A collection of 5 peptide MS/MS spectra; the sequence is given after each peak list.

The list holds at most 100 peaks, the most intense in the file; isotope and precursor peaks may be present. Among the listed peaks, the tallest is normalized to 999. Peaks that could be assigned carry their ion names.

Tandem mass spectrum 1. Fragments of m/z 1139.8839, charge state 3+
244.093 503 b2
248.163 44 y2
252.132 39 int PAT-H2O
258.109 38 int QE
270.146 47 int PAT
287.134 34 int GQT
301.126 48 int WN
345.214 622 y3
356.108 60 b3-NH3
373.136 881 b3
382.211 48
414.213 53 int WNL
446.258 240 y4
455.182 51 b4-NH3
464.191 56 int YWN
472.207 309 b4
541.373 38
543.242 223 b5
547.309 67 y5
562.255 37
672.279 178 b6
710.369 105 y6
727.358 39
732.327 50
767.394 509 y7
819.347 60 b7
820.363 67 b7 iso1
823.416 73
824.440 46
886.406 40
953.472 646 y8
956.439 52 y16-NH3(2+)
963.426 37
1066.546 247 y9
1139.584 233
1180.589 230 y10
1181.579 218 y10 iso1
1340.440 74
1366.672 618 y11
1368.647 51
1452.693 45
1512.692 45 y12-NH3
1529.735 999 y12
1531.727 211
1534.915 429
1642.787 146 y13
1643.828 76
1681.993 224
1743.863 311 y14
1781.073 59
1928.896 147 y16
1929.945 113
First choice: DQEVAEFDPATATLGQTIYWNLWGYTTPTK isolated at M+1 (near certain)
Calculated mass: 3415.6249 Da
Intensity explained: 80%
Protein: Uncharacterized protein (SMACR_00159, A0A8S8ZG49)
Position in protein: 289-318

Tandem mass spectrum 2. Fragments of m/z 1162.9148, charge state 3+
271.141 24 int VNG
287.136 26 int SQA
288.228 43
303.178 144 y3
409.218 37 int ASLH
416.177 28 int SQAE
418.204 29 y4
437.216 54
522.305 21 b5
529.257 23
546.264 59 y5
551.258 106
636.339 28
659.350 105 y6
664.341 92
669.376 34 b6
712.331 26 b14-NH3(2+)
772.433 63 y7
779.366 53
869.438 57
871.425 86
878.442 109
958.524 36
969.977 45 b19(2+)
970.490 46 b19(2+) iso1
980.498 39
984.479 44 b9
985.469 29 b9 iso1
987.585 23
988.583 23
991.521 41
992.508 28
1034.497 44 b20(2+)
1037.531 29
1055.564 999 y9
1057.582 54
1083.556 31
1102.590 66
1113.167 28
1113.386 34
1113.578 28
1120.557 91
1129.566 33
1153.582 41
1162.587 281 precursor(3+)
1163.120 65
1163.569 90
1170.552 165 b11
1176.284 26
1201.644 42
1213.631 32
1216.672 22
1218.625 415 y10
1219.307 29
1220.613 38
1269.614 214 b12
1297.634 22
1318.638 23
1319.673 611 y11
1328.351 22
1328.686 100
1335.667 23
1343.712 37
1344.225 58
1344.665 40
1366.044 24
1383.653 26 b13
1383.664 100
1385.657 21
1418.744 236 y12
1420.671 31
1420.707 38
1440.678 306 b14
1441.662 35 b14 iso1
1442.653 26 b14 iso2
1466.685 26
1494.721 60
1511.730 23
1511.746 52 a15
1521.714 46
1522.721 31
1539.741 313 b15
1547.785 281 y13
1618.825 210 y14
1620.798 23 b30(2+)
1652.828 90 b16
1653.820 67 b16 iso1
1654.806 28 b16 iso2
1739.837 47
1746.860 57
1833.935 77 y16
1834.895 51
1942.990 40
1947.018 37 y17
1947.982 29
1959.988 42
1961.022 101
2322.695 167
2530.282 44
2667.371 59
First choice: LASLHFAEDADVNGVLSQAEVTYPWLLQDGAR isolated at M+1 (very likely)
Calculated mass: 3484.7263 Da
Intensity explained: 64%
Protein: ATP citrate synthase (acl2, A0A8S8ZNP2)
Position in protein: 42-73

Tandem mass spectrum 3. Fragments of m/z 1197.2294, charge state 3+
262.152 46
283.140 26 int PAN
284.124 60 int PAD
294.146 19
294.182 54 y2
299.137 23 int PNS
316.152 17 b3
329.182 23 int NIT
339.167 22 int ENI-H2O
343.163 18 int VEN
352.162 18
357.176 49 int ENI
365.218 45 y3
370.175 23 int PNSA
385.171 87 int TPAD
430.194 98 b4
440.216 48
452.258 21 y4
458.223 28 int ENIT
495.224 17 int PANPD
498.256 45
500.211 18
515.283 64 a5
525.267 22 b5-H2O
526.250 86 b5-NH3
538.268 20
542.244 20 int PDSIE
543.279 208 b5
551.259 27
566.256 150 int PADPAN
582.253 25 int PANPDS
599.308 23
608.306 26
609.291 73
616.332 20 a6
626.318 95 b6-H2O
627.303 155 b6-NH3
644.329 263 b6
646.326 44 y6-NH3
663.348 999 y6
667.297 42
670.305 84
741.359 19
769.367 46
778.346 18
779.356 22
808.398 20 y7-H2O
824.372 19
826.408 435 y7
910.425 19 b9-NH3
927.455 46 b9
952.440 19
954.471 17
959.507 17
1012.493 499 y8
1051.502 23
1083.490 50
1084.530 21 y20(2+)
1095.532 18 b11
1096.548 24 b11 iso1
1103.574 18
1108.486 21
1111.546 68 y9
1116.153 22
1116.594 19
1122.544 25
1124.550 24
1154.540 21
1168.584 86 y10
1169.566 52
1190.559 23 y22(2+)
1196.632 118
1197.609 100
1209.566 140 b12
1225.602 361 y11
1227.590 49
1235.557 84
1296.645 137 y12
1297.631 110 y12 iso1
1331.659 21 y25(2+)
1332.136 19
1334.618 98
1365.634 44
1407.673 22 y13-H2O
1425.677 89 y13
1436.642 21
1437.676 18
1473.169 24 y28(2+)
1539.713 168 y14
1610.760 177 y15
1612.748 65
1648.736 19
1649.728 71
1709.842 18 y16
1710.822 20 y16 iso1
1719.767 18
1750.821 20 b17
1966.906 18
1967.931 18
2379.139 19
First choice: SVENITPADPANPDSIEQ[Deamidated]VANEAGGVWYPNSAFK isolated at M+1 (very likely)
Calculated mass: 3587.6692 Da
Intensity explained: 76%
Protein: Biotin carboxylase (SMACR_09567, A0A8S8ZG96)
Position in protein: 1921-1954

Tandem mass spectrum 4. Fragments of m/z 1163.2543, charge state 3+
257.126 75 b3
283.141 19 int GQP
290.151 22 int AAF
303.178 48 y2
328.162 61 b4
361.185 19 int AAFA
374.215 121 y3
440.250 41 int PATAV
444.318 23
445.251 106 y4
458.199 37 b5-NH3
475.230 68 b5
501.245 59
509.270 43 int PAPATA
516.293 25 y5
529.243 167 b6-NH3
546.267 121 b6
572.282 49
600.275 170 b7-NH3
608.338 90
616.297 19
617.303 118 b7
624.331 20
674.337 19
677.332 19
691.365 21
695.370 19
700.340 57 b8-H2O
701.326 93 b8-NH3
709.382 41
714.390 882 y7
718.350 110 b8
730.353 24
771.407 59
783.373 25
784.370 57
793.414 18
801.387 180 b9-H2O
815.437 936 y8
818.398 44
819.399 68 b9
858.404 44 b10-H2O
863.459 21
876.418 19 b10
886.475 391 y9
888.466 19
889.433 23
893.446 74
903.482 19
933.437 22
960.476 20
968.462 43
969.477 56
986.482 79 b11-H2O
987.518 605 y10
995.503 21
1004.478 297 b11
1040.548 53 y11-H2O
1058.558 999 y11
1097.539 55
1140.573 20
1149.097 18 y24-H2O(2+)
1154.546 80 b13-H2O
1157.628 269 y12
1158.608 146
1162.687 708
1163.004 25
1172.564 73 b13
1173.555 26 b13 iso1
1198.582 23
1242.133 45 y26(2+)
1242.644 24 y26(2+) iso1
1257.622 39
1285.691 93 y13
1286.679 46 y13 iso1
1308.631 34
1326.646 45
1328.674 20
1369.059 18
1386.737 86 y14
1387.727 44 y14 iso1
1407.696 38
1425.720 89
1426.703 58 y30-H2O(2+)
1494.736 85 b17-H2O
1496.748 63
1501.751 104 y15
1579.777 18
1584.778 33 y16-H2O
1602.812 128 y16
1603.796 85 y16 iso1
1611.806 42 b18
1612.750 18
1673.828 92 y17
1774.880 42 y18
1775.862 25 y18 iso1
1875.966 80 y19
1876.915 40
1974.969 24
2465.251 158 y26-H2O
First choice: ANAAFAATTGQPAPATAVTTATDTQVATATPTAAAQR isolated at M+1 (near certain)
Calculated mass: 3485.7387 Da
Intensity explained: 77%
Protein: Translocation protein SEC62 (SMACR_01015, A0A8S8ZUW4)
Position in protein: 366-402

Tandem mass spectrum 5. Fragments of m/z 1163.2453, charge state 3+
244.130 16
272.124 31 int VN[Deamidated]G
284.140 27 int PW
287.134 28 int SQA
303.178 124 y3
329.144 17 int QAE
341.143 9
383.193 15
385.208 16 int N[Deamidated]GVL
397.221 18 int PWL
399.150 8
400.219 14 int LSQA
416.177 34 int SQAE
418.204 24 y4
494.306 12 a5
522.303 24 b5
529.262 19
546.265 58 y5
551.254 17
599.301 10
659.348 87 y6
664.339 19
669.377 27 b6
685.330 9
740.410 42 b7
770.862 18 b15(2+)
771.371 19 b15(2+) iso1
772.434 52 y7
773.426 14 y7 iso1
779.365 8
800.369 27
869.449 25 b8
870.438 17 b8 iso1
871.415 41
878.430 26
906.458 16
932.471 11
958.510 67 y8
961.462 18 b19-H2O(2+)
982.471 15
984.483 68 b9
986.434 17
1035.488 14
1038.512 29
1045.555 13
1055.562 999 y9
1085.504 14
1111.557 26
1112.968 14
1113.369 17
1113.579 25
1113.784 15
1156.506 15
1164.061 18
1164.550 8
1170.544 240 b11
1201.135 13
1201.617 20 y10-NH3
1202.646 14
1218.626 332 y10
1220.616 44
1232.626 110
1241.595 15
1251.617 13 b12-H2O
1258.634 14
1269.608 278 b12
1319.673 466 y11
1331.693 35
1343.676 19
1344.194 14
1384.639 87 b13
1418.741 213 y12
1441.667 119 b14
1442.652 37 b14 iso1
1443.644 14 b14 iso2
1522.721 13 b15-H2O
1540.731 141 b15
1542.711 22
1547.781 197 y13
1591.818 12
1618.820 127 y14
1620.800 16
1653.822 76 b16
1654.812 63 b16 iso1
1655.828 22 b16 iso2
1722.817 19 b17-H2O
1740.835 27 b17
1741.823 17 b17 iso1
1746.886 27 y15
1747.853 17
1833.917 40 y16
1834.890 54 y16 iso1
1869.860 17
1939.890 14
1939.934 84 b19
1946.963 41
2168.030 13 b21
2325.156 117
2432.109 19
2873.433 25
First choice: LASLHFAEDADVN[Deamidated]GVLSQAEVTYPWLLQDGAR isolated at M+1 (very likely)
Calculated mass: 3485.7103 Da
Intensity explained: 81%
Protein: ATP citrate synthase (acl2, A0A8S8ZNP2)
Position in protein: 42-73

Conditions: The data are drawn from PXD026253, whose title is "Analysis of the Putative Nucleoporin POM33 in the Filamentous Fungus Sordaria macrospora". The material is from Sordaria macrospora. Conditions of this sample: material: mycelium; medium: biomalt maize medium (BMM), liquid; time: 3 days growth; extract: anti-TagRFP-T pulldown, in-gel tryptic digest. Cleaved with trypsin. Instrument | Q Exactive HF. Fragments with a clear isotope pattern were recalculated as singly charged ions.